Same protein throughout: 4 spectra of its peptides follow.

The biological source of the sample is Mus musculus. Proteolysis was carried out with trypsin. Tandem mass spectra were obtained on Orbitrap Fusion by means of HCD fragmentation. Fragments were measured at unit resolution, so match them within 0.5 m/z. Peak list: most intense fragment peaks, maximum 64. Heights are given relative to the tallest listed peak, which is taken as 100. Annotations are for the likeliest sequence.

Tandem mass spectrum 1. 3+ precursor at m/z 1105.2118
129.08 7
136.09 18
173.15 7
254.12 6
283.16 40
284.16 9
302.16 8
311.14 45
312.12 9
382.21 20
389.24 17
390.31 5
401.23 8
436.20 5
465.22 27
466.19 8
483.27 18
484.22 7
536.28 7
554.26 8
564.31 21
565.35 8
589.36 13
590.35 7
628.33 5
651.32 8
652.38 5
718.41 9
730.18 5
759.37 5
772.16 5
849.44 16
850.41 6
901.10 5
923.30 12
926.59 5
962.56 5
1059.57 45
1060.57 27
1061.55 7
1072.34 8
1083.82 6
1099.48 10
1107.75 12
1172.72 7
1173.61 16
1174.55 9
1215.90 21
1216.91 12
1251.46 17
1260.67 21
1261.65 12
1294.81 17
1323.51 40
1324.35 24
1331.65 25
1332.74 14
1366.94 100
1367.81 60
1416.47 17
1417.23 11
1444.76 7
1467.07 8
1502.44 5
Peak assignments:
y1-H2O	129.08
immonium Y	136.09
a2	283.16
b2	311.14
b3	382.21
y4	389.24
y4 M+1	390.31
b4-H2O	465.22
b4-H2O M+1	466.19
b4	483.27
a5	554.26
b5-H2O	564.31
b5-H2O M+1	565.35
y6	589.36
b6-H2O	651.32
y7	718.41
y8	849.44
y8 M+1	850.41
y17++	901.10
b18-H2O++	926.59
y9	962.56
y10	1059.57
y10 M+1	1060.57
y20++	1072.34
precursor-H2O+++	1099.48
y21++	1107.75
y11	1173.61
y11 M+1	1174.55
y23++	1215.90
y24++	1251.46
y12	1260.67
y12 M+1	1261.65
y25++	1294.81
y26++	1323.51
y13	1331.65
y13 M+1	1332.74
y27++	1366.94
y28++	1416.47
y14	1444.76
y29++	1467.07
y30++	1502.44
Match: YFATVSGSASEANVEEKVLASNPIMESIGNAK
P(correct): 99%
Runners-up: none

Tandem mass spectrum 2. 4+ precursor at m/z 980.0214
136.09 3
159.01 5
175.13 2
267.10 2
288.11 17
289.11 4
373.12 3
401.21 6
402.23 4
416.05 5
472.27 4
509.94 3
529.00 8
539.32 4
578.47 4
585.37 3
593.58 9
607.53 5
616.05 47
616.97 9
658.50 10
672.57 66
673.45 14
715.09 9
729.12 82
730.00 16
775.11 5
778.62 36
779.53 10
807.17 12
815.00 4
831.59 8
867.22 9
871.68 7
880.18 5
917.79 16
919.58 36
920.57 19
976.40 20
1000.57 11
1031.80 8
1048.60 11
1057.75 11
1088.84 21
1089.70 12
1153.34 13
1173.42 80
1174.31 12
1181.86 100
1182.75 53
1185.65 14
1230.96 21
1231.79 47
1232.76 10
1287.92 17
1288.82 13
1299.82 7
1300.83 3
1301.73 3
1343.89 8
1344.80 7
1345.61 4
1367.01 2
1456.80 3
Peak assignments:
immonium Y	136.09
b2	159.01
y1	175.13
b3	288.11
b4	401.21
b9++	509.94
y4	539.32
y10++	593.58
b11++	616.05
b12++	672.57
b13++ or b20+++	729.12
y13++	775.11
b14++	778.62
b15++	807.17
y14++	831.59
y15++	867.22
b16++	871.68
y16++	917.79
y8	919.58
y8 M+1	920.57
b9-H2O	1000.57
y18++	1031.80
y9	1048.60
y19++	1088.84
y20++	1153.34
y21++	1181.86
y10	1185.65
y22++	1230.96
y23++	1287.92
b25++	1367.01
b13	1456.80
Match: TGELPHLRNPDILVGENDLTALSYLHEPAVLHNLR
P(correct): 98%
Runners-up: none

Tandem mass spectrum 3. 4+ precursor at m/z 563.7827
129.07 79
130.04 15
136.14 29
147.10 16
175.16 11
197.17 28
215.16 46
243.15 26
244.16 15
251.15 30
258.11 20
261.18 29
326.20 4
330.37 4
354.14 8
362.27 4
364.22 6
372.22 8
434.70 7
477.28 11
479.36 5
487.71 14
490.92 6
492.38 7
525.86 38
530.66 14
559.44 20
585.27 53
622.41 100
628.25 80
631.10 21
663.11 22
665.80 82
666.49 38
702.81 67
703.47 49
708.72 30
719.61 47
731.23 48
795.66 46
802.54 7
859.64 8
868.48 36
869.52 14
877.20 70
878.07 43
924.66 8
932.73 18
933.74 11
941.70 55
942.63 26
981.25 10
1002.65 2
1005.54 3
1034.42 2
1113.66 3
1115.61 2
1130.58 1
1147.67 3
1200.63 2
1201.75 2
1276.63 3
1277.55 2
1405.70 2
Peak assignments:
b2	129.07
immonium Y	136.14
y1	147.10
y2-H2O	243.15
b3	258.11
y2	261.18
b4-NH3	354.14
y3-H2O	372.22
y4	477.28
y12+++ or b9-H2O++	487.71
y13+++	530.66
precursor-H2O++++	559.44
y14+++	585.27
y15+++	628.25
y10++	631.10
b6	663.11
y16+++	665.80
b12++ or b18+++	702.81
y17+++	708.72
y6	719.61
y12++	731.23
y13++	795.66
y14++	877.20
y15++	941.70
b11	1276.63
b11 M+1	1277.55
Match: GAELEYESLKRQELESENK
P(correct): 99%
Runners-up: none

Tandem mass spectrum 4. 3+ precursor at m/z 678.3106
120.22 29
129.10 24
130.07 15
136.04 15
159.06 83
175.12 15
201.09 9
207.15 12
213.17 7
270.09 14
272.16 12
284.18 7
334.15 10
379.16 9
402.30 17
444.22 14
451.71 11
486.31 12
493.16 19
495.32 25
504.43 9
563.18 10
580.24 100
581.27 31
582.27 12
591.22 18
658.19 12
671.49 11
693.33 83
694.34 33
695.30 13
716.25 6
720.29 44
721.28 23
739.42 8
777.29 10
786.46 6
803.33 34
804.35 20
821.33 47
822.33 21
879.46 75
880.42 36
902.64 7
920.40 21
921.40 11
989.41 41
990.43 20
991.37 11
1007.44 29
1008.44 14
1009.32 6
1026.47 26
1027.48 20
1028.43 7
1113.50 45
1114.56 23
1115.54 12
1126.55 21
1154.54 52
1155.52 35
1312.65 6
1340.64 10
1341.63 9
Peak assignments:
a1	129.10
immonium W	159.06
y1	175.12
y3	379.16
b4	444.22
b8-H2O++	451.71
y4	493.16
b9-H2O++	495.32
b9++	504.43
y5-NH3 or a5	563.18
y5	580.24
y5 M+1	581.27
b5	591.22
y6	693.33
y6 M+1	694.34
b6	720.29
b6 M+1	721.28
y13-H2O++	786.46
b7-H2O	803.33
b7	821.33
b7 M+1	822.33
y7	879.46
y7 M+1	880.42
b8	920.40
b8 M+1	921.40
b9-H2O	989.41
b9-H2O M+1	990.43
b9	1007.44
b9 M+1	1008.44
y8	1026.47
y8 M+1	1027.48
y9	1113.50
y9 M+1	1114.56
b10	1154.54
b10 M+1	1155.52
a11	1312.65
b11	1340.64
b11 M+1	1341.63
Match: RGDDFETVSFWLSNTCR
P(correct): 99%
Runners-up: none

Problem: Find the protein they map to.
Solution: Unconventional myosin-Va (Myo5a, Q99104).